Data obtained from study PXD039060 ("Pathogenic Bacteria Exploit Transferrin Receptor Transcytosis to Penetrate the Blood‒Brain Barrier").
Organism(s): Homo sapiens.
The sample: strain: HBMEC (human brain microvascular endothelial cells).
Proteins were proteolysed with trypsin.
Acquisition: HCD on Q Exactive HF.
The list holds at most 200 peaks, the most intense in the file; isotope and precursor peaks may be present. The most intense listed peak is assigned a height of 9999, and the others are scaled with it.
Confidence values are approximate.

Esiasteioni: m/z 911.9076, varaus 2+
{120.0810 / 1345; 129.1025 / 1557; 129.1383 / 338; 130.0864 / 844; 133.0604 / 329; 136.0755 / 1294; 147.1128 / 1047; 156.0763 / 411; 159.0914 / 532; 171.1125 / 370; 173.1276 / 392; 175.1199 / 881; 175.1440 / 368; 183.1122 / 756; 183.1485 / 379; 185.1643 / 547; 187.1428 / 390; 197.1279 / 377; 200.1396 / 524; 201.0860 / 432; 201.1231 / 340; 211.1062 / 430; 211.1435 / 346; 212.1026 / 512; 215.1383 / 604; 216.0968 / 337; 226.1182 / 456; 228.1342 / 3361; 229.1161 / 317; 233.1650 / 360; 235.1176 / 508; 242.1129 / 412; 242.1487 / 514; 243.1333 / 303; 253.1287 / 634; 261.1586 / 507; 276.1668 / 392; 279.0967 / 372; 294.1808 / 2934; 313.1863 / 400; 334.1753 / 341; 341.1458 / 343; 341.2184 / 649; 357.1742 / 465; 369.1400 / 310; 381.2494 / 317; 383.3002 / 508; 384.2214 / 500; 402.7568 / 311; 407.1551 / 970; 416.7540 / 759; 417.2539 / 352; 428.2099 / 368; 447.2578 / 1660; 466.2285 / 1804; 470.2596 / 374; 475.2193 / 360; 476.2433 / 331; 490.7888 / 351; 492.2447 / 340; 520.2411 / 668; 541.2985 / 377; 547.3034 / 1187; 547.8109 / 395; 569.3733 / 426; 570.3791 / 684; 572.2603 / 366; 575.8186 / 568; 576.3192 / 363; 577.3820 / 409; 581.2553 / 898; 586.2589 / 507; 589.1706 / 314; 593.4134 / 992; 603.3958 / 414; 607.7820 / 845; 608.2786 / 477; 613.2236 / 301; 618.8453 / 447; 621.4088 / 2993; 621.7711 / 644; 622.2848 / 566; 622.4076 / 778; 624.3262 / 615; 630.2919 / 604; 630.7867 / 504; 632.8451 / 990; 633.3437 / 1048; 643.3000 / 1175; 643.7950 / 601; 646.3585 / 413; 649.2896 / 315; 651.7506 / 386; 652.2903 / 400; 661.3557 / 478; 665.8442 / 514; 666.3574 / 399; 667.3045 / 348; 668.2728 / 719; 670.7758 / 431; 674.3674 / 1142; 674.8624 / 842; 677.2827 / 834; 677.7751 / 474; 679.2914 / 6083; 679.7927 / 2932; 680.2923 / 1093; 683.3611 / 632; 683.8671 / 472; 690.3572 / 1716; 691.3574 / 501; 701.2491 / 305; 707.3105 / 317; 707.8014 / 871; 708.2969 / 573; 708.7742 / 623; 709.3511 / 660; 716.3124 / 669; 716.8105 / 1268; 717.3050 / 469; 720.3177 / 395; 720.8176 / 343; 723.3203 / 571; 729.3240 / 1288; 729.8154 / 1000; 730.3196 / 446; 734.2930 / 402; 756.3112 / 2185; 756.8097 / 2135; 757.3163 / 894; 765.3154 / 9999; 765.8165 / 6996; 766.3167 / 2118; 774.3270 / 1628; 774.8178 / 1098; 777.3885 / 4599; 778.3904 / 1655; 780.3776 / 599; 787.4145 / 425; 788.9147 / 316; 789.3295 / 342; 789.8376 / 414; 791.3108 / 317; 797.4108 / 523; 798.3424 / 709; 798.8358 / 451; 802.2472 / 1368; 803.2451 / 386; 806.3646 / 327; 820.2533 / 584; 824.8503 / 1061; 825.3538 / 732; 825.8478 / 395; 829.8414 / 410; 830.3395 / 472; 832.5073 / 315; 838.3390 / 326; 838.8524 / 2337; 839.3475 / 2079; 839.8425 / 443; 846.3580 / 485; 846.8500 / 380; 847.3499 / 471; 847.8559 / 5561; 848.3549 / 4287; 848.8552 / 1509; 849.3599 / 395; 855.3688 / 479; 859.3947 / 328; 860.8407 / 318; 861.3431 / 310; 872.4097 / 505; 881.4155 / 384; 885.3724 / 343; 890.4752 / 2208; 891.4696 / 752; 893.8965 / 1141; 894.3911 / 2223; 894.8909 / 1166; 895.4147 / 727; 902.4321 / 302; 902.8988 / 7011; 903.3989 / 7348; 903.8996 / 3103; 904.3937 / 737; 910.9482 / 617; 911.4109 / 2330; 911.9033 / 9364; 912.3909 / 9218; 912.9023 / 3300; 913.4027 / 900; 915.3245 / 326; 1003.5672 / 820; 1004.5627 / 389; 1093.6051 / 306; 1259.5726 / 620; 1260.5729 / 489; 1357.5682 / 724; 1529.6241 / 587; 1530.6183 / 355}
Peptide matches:
  LNLEAINYMAADGDFK with a calcium ion in place of two protons (+37.947 Da); the site is not settled	90%
Protein match: Galectin-1 (LGALS1, P09382)
Protein positions: 113-128
Taxon: Homo sapiens
Peak identities: y1 147.11 | y2 294.18 | y4 466.23 | y5 581.26 | y6 652.29 | y14++ 798.34 | y15++ 855.37 | b2 228.13 | b3 341.22 | b7 806.36 | b12 1357.57 | b14 1529.62 | y1-H2O 129.10 | y1-NH3 130.09 | y15-H2O++ 846.36 | b2-NH3 211.11 | a2 200.14 | parent-H2O++ 902.90 | parent++ 911.90 | imm(F) 120.08 | imm(Y) 136.08 | parent-H2O++ isotope 903.40 | parent-H2O++ 2nd isotope 903.90 | parent-H2O++ 3rd isotope 904.39 | b14 isotope 1530.62